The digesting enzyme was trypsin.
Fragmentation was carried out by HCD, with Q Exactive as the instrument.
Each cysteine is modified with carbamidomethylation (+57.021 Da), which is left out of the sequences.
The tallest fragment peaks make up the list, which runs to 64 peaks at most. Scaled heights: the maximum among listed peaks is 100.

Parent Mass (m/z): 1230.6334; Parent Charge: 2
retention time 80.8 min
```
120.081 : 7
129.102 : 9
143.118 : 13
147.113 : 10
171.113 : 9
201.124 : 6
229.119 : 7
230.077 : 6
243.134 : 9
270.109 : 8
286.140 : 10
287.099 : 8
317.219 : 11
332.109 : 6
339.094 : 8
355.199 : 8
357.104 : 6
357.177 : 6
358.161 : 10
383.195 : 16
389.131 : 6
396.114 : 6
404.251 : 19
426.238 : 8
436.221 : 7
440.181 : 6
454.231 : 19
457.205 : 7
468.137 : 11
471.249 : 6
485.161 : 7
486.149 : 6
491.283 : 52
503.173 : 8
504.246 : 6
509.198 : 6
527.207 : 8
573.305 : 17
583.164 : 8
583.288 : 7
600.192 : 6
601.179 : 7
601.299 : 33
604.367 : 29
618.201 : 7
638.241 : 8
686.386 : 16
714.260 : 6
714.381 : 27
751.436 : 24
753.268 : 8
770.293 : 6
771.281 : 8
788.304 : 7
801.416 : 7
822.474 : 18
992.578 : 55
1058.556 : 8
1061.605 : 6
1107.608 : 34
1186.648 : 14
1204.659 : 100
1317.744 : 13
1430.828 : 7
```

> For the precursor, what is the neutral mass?
2459.252 Da = 2 × (m/z − 1.00728).

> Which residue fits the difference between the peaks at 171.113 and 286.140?
That is a gap of 115.027, so it matches aspartate (D) (residue mass 115.027).

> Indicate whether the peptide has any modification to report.
Yes. The peptide carries the following: deamidation on N14.

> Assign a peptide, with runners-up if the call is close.
GIDNGSEDLEILPN(+0.98)GLAFISSGLK, almost certain

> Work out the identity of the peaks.
y12	1204.659
y10	992.578
y5	491.283
y11	1107.608
int PN(+0.98)GLAF	601.299
y6	604.367
y7	751.436
y4	404.251
int PN(+0.98)GLA	454.231
y8	822.474
int LPN(+0.98)G	383.195
y12-H2O	1186.648
y13	1317.744
a2	143.118
y3	317.219
int EDL	358.161
b3	286.140
y1	147.113
b2	171.113
y1-H2O	129.102
int LE	243.134
int PN(+0.98)G	270.109
int DNG	287.099
b8-NH3	771.281
b6-NH3	527.207
y14	1430.828
b5	457.205
int ID	229.119
imm. F	120.081
b8	788.304
int IS	201.124
int DN	230.077
b5-NH3	440.181
b8-H2O	770.293
int DLEI	471.249
int GSED	389.131
int SED	332.109
int N(+0.98)GLA	357.177

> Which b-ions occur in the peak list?
b2, b3, b5 and b8.

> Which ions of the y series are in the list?
y1, y3, y4, y5, y6, y7, y8, y10, y11, y12, y13 and y14.

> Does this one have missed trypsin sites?
Missed cleavages: none.

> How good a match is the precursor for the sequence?
Calculated m/z: 1230.6289; error: +3.7 ppm.